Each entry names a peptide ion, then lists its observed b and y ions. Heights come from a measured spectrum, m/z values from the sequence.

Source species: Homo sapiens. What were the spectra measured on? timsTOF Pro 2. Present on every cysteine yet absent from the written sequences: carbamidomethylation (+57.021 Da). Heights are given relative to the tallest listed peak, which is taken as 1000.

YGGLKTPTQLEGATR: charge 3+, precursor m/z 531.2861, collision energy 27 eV
* 221.092,"420" = b2
* 278.114,"348" = b3
* 359.200,"179" = b7++
* 404.225,"1000" = y4
* 438.233,"89" = y8++
* 473.753,"205" = b9++
* 519.293,"268" = b5
* 533.268,"714" = y5
* 620.340,"420" = b6
* 646.352,"581" = y6
* 686.383,"295" = y13++
* 714.894,"268" = y14++
* 717.393,"706" = b7
* 774.410,"661" = y7
* 818.441,"98" = b8
* 946.499,"643" = b9
* 972.511,"179" = y9
* 1059.583,"250" = b10
* 1073.559,"196" = y10

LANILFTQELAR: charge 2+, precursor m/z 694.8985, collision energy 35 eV
* 246.156,"775" = y2
* 299.171,"574" = b3
* 359.240,"178" = y3
* 412.255,"101" = b4
* 488.283,"659" = y4
* 525.340,"620" = b5
* 616.341,"155" = y5
* 717.389,"411" = y6
* 864.457,"868" = y7
* 901.514,"85" = b8
* 977.541,"1000" = y8
* 1030.557,"186" = b9
* 1090.625,"357" = y9
* 1204.668,"194" = y10
* 1275.706,"380" = y11

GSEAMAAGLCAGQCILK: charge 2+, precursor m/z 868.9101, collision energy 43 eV
* 274.103,"306" = b3
* 345.140,"694" = b4
* 476.181,"449" = b5
* 533.312,"857" = y4
* 547.218,"469" = b6
* 618.255,"245" = b7
* 718.392,"959" = y6
* 788.361,"204" = b9
* 789.429,"1000" = y7
* 949.459,"449" = y8
* 1119.565,"204" = y10
* 1190.602,"531" = y11
* 1261.639,"265" = y12
* 1392.680,"265" = y13
* 1463.717,"531" = y14